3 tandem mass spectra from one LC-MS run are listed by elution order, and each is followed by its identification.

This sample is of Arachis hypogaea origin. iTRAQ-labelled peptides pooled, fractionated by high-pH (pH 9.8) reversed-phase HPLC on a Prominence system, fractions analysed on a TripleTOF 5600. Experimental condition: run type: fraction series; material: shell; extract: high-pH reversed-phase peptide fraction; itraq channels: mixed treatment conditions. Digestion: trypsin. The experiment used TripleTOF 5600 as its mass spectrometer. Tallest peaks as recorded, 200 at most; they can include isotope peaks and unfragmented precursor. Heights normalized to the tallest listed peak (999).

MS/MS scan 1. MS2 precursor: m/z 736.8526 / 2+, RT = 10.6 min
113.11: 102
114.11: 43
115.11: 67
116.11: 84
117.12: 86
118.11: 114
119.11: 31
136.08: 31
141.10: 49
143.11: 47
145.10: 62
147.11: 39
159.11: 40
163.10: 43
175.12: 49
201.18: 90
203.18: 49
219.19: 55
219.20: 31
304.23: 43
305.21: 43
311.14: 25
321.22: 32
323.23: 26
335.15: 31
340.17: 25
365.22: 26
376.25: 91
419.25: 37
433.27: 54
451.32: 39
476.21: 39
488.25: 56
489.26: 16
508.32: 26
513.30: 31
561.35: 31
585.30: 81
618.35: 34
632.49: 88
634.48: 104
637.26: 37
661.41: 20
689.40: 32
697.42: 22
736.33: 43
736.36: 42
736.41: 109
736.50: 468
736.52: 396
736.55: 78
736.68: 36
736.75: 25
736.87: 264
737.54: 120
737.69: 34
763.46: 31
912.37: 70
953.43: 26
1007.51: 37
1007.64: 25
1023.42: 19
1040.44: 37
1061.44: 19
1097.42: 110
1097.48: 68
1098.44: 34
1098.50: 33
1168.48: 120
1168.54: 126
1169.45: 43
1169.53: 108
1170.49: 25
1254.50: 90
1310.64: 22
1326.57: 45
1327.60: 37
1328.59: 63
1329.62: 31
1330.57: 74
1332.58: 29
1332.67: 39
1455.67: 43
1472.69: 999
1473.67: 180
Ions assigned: y(2) +C[Carbamidomethyl]R (335.15), y(5) +GNM (637.26), y(8) +GAF (912.37), y(9) +Q (1040.44), y(10) +G (1097.48), b(1) +[iTRAQ8plex]-A (376.25), b(2) +G (433.27), b(4) +QG (618.35), b(8) (1007.51), y(9)-NH3 (1023.42), whole tag (305.21), reporter (113.11), reporter (114.11), reporter (115.11), reporter (116.11), reporter (117.12), reporter (118.11), reporter (119.11)
Best match: [iTRAQ8plex]-AGQGAFGNMC[Carbamidomethyl]R, 90%
Mods: an iTRAQ 8-plex tag on the N-terminus and carbamidomethylation on C10
Error: -4.1 ppm
Explained intensity: 16%
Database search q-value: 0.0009
Order not shown by the fragments: A5-F6, G7-N8, C10-R11

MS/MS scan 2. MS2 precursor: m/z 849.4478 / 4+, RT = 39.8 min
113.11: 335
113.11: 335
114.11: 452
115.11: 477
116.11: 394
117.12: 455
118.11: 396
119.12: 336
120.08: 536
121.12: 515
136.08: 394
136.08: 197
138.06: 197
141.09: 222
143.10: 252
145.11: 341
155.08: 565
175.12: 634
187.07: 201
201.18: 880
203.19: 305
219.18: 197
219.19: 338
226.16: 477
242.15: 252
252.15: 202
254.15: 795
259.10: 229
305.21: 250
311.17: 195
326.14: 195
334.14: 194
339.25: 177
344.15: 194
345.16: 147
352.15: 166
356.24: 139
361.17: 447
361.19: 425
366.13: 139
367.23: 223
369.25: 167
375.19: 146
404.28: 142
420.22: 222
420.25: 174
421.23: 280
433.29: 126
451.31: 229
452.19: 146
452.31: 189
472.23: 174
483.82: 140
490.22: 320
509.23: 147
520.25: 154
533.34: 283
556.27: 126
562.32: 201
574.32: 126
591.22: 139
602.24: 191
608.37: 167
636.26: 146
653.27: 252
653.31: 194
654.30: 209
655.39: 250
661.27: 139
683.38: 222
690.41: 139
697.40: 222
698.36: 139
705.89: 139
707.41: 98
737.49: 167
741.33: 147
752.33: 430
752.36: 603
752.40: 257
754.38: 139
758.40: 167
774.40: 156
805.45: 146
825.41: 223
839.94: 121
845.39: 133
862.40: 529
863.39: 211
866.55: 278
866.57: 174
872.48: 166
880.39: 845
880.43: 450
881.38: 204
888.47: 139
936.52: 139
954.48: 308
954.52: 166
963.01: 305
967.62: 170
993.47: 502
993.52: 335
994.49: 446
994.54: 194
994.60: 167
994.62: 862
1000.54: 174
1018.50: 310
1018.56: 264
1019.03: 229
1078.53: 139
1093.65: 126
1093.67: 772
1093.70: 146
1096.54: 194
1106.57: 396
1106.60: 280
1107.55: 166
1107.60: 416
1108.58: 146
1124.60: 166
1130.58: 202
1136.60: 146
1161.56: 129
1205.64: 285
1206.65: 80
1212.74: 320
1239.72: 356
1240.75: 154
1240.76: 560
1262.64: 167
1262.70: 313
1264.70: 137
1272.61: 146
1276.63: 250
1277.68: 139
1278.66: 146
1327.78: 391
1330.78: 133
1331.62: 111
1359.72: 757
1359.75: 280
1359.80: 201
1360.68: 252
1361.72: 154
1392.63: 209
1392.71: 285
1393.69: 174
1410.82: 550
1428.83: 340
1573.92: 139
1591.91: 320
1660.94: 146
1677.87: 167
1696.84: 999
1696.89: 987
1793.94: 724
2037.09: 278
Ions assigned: y(1) +R (175.12), y(4) +EGE (490.22), y(6) +VY (752.36), y(7) +Q (880.43), y(8) +I (993.52), y(9) +L (1106.57), y(10) +V (1205.64), y(12) +PG (1359.72), b(2) +[iTRAQ8plex]-K[iTRAQ8plex]E (866.55), b(3) +Q (994.62), b(4) +V (1093.67), b(5) +F (1240.76), b(6) +S (1327.78), b(7) +T (1428.83), b(8) +Y (1591.91), b(10) +SD (1793.94), b(11)^2+ +N (954.52), y(3)-NH3 (344.15), y(5)-NH3 (636.26), y(7)-H2O (862.40), y(7)-NH3 (863.39), b(6)-H2O^2+ (655.39), b(7)-H2O (1410.82), b(9)-H2O (1660.94), b(10)-H2O^2+ (888.47), b(15)-NH3^2+ (1136.60), int PGV (254.15), int STY (352.15), imm Y (136.08), whole tag (305.21), reporter (113.11), reporter (113.11), reporter (114.11), reporter (115.11), reporter (116.11), reporter (117.12), reporter (118.11), reporter (119.12), reporter (121.12), y(10) M+1 (1206.65)
Best match: [iTRAQ8plex]-K[iTRAQ8plex]EQVFSTYSDNQPGVLIQVYEGER, 99%
Mods: an iTRAQ 8-plex tag on the N-terminus and an iTRAQ 8-plex tag on K1
Error: -1.3 ppm
Explained intensity: 36%
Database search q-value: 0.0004
Order not shown by the fragments: K1-E2, S9-D10, P13-G14, V19-Y20, E21-E23

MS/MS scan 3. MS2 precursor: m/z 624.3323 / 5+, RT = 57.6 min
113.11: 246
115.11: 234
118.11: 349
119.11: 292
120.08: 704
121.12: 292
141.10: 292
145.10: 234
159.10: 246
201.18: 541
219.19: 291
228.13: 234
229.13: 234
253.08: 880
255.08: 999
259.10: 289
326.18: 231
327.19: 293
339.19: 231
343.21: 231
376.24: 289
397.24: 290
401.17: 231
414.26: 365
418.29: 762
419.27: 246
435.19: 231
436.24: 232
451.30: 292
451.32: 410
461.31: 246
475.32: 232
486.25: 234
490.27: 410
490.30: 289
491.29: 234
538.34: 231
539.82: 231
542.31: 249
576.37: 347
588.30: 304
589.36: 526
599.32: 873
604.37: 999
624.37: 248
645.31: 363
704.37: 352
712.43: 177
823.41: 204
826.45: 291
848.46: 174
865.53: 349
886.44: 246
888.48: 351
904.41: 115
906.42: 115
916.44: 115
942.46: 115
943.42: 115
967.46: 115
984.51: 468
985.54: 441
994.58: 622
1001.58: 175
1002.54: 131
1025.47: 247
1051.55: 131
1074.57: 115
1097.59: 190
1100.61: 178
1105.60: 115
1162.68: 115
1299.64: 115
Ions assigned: y(3) +PAR (343.21), y(5) +QA (542.31), y(6) +G (599.32), y(8) +NL (826.45), y(10) +SA (984.51), y(11) +L (1097.59), b(1) +[iTRAQ8plex]-A (376.24), b(3) +NV (589.36), b(6) +DPS (888.48), b(7) +L (1001.58), b(8) +V (1100.61), y(2)-NH3 (229.13), y(3)-NH3 (326.18), reporter (113.11), reporter (115.11), reporter (118.11), reporter (119.11), reporter (121.12)
Best match: [iTRAQ8plex]-ANVDPSLVQEVFFGNVLSANLGQAPAR, 90%
Mods: an iTRAQ 8-plex tag on the N-terminus
Error: -9.9 ppm
Explained intensity: 25%
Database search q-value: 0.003
Order not shown by the fragments: N2-V3, D4-S6, Q9-V16, S18-A19, N20-L21, Q23-A24, P25-R27